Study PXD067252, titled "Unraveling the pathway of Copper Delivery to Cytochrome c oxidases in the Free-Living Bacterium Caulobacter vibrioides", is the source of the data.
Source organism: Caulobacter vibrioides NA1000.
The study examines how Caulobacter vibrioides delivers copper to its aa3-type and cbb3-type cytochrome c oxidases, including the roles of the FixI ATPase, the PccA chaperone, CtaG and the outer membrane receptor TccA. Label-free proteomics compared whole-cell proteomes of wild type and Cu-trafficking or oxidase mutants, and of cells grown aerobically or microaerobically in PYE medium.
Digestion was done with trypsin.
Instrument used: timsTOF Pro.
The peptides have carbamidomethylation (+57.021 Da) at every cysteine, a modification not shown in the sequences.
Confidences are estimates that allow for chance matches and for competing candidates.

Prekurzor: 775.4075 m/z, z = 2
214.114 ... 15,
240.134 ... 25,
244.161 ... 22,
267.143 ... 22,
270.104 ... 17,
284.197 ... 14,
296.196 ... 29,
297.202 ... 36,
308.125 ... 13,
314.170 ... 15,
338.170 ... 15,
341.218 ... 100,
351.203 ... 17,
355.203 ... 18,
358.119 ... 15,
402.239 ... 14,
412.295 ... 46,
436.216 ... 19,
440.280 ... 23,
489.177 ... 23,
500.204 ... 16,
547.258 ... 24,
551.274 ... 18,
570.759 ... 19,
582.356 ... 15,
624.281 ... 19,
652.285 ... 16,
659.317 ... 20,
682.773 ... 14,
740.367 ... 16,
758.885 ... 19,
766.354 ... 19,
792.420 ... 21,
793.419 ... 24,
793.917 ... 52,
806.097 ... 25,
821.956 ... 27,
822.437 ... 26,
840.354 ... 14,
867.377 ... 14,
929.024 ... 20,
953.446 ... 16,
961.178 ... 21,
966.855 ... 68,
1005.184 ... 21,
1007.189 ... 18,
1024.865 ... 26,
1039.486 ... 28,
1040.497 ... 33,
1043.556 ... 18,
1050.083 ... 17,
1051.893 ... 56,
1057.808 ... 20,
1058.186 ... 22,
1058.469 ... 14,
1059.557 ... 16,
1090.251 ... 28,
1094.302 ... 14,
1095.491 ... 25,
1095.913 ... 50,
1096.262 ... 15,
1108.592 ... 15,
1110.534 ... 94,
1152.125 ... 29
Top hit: LINVASCAGLYGSPK, 0.90
Modifications: only the fixed ones | Elemental formula: C68H112N18O21S | Mass error: +2.2 ppm | Intensity explained: 24% | Cleavages seen: 5 of 14 | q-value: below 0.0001 | Protein match: SDR family dehydrogenase, group 9 (CCNA_03061, A0A0H3CC91) | Position in protein: 144-158
Ion assignments: 308.125 (int YGS), 314.170 (y3-NH3), 341.218 (b3), 440.280 (b4), 547.258 (y11-NH3++), 551.274 (y5), 740.367 (b7-H2O), 792.420 (y8), 1039.486 (y10), 1040.497 (y10 iso1), 1110.534 (y11)